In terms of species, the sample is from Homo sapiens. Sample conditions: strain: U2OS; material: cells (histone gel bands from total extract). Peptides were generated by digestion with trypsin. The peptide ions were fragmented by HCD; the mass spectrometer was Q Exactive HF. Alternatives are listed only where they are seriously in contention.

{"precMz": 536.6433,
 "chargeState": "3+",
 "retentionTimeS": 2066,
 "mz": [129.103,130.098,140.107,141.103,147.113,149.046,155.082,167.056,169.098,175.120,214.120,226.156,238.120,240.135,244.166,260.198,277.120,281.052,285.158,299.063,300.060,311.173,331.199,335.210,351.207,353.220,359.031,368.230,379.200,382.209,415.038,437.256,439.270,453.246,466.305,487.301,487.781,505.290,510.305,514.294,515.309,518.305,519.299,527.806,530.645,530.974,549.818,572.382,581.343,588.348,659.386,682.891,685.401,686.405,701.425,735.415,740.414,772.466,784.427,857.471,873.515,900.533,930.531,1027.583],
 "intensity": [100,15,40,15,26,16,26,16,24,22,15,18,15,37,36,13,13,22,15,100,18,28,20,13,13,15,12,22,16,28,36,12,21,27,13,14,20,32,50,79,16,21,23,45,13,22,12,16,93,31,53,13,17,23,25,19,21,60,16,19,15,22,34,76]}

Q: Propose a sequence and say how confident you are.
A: KPAAAAAPGTAEKLSPK
Estimated probability: 0.99

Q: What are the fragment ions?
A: 129.103 y1-18; 141.103 internal PA-28; 147.113 y1; 155.082 internal PG; 169.098 internal PA; 214.120 internal AAA; 226.156 b2; 240.135 internal PAA; 244.166 y2; 285.158 internal AAAA; 311.173 internal PAAA; 331.199 y3; 368.230 b4; 382.209 internal PAAAA; 437.256 y8^2; 439.270 b5; 453.246 internal PAAAAA; 505.290 y10-18^2; 510.305 b6; 514.294 y10^2; 530.645 p-18^3; 530.974 p-17^3; 549.818 y11^2; 572.382 y5; 581.343 b7; 682.891 b15^2; 701.425 y6; 735.415 b9; 740.414 y16^2; 772.466 y7; 873.515 y8; 930.531 y9; 1027.583 y10

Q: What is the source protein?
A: Serpin H1 (SERPINH1, P50454), residues 23 to 39.